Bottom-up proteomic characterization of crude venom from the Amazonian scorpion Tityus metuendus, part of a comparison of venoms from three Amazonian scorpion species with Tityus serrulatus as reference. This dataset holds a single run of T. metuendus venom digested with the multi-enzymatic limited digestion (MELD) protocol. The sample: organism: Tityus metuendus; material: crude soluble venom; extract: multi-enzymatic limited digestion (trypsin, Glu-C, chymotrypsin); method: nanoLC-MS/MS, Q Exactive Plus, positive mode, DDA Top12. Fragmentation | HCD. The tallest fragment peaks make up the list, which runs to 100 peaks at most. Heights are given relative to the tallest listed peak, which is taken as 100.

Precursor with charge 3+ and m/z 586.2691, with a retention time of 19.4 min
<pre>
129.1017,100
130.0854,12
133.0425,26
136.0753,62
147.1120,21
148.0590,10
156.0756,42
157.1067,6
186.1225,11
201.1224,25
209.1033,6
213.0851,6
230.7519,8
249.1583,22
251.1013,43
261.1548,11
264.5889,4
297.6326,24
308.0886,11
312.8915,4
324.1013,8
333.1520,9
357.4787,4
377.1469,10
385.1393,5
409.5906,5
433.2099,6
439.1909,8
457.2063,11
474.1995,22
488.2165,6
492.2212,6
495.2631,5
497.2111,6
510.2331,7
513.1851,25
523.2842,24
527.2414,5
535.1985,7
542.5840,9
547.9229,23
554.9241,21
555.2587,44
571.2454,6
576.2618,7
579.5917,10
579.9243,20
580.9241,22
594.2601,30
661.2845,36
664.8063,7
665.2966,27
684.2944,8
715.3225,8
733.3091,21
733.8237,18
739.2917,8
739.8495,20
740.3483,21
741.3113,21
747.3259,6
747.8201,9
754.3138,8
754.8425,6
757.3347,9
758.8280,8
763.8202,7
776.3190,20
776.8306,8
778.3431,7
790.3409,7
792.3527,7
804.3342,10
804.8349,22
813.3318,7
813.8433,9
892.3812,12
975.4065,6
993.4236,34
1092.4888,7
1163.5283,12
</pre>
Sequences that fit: {"DYNERVDTVAHETAH": "very strong"}
Mods: none; Precursor mass error: +2.4 ppm; Share of listed intensity explained: 35%; Bonds covered: 9 of 14; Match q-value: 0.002
Fragment ions:
- Imm-Y, 136.0753
- a2, 251.1013
- y1, 156.0756
- b8, 993.4236
- y5, 594.2601
- y6, 665.2966
- y5^2, 297.6326
- y14^3, 547.9229
- y13^2 M+1, 740.3483
- y13^2, 739.8495
- b10, 1163.5283
- b7, 892.3812
- y4, 457.2063
- b13-NH3^2, 757.3347
- y6^2, 333.1520
- b12^2, 715.3225
- y4-H2O, 439.1909
- b14-H2O^2, 792.3527
- b9, 1092.4888
- y2-H2O, 209.1033
- y8^2, 433.2099
- b8^2, 497.2111
- b8-H2O, 975.4065